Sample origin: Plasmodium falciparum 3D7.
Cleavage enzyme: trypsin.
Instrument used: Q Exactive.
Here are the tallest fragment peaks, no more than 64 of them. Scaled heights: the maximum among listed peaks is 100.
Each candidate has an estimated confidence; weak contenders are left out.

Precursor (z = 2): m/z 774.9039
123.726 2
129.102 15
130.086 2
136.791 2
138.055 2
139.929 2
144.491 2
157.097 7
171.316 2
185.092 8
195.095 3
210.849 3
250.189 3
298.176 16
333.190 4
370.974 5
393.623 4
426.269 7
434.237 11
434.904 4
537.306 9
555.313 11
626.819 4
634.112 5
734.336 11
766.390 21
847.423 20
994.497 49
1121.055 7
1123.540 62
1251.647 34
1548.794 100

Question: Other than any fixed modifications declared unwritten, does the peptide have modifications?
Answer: No, nothing to report.

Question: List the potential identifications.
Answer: {"SPLKEFLNADTASR": "almost certain"}

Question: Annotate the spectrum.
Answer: a2 (157.10), b2 (185.09), b3 (298.18), y3 (333.19), b4 (426.27), y4 (434.24), b5-H2O (537.31), b5 (555.31), y7 (734.34), precursor-NH3++ (766.39), y8 (847.42), y9 (994.50), y10 (1123.54), y11 (1251.65), precursor (1548.79)

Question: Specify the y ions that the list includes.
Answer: y3, y4, y7, y8, y9, y10 and y11.

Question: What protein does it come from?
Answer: SWIB/MDM2 domain-containing protein (PF3D7_0518200, C0H4E7), residues 59 to 72.

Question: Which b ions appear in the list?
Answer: b2, b3, b4 and b5.